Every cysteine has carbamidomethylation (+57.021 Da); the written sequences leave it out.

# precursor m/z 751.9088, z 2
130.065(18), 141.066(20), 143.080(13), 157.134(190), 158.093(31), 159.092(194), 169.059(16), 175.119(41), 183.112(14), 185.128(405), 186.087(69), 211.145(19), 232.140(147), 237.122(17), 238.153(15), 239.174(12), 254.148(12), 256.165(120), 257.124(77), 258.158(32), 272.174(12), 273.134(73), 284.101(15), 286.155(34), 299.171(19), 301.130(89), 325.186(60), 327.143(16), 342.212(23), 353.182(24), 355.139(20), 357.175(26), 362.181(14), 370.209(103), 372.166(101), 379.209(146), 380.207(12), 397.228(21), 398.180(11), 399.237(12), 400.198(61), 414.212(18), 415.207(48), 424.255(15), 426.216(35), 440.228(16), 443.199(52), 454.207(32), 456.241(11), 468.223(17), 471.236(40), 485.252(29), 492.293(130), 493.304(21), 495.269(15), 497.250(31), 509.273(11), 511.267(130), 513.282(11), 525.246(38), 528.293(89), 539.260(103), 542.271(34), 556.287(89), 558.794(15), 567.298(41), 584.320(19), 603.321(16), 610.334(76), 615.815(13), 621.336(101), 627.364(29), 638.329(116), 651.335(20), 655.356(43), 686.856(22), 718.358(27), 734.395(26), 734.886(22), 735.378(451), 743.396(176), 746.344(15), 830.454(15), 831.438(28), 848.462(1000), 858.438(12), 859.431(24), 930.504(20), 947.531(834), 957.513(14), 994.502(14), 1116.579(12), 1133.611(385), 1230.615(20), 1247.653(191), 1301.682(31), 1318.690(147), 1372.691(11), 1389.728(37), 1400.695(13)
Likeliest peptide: LAANWVINELFGR
Chance of being right: 99%
Elemental formula: C70H107N19O18; Calculated monoisotopic mass: 1501.8041 Da; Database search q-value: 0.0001; Neutral mass: 1501.803 Da; Order not fixed by the main ion series: none
Annotation:
- int AA, 143.080
- a2, 157.134
- y1-NH3, 158.093
- immonium W, 159.092
- y1, 175.119
- b2, 185.128
- int AN, 186.087
- y2, 232.140
- b3-H2O, 238.153
- b3, 256.165
- int AAN, 257.124
- int WV-CO, 258.158
- int NW-CO, 273.134
- int WV, 286.155
- int NW, 301.130
- a4, 342.212
- b4-NH3, 353.182
- int INE, 357.175
- y3-NH3, 362.181
- b4, 370.209
- int ANW, 372.166
- y3, 379.209
- int WVI, 399.237
- int NWV, 400.198
- int ANWV, 471.236
- y4, 492.293
- int NWVI, 513.282
- a5, 528.293
- b5-NH3, 539.260
- b5, 556.287
- y9-NH3(2+), 558.794
- y5-H2O, 603.321
- y10-NH3(2+), 615.815
- y5, 621.336
- a6, 627.364
- b6-NH3, 638.329
- y11-NH3(2+), 651.335
- b6, 655.356
- y12-NH3(2+), 686.856
- y6-NH3, 718.358
- y6, 735.378
- prec-NH3(2+), 743.396
- y7-H2O, 830.454
- y7-NH3, 831.438
- y7, 848.462
- y8-NH3, 930.504
- y8, 947.531
- b9-NH3, 994.502
- y9-NH3, 1116.579
- y9, 1133.611
- y10, 1247.653
- y11, 1318.690
- y12-NH3, 1372.691
- y12, 1389.728

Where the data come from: Species of origin: Methylocystis hydrogenophila. Recorded for this sample: strain: SC2; material: cells. Proteolytic enzyme: trypsin. Instrument of acquisition: Q Exactive.